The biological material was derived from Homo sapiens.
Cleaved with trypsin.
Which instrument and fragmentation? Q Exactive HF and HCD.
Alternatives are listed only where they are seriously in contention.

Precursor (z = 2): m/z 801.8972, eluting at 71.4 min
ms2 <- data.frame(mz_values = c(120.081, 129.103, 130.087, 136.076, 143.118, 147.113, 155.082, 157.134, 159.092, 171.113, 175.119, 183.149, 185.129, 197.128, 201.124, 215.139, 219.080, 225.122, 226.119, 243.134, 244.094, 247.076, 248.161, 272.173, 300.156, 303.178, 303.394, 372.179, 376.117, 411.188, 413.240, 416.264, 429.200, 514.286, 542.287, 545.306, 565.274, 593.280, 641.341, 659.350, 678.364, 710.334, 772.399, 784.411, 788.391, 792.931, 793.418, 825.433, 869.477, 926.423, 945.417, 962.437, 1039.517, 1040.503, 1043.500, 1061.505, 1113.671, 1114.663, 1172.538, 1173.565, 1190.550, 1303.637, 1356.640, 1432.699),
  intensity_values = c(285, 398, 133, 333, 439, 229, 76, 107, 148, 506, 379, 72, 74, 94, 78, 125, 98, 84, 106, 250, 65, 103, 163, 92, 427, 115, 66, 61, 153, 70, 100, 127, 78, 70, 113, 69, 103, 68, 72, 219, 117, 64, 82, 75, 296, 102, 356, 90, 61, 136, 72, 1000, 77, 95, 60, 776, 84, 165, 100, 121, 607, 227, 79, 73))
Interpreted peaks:
- y1, 175.119
- y2, 303.178
- y3, 416.264
- y4, 545.306
- y5, 659.350
- y6, 788.391
- y7, 962.437
- y8, 1061.505
- y9, 1190.550
- y10, 1303.637
- b2, 171.113
- b3, 300.156
- b4, 413.240
- b5, 542.287
- y7-NH3, 945.417
- y8-H2O, 1043.500
- y9-H2O, 1172.538
- b8-H2O, 926.423
- a2, 143.118
- a5, 514.286
- int LE-CO, 215.139
- int LE-H2O, 225.122
- int LE, 243.134
- int EN, 244.094
- int ELE, 372.179
Putative peptide: GLELEVC(+71.04)ENELQR
Chance of being right: 90%
Molecular formula: C66H111N19O25S; Theoretical neutral mass: 1601.7719 Da; Precursor error: +4.9 ppm; Share of listed intensity explained: 57%; Bonds covered: 11 of 12; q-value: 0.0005; Residues whose order the peaks leave open: G1-L2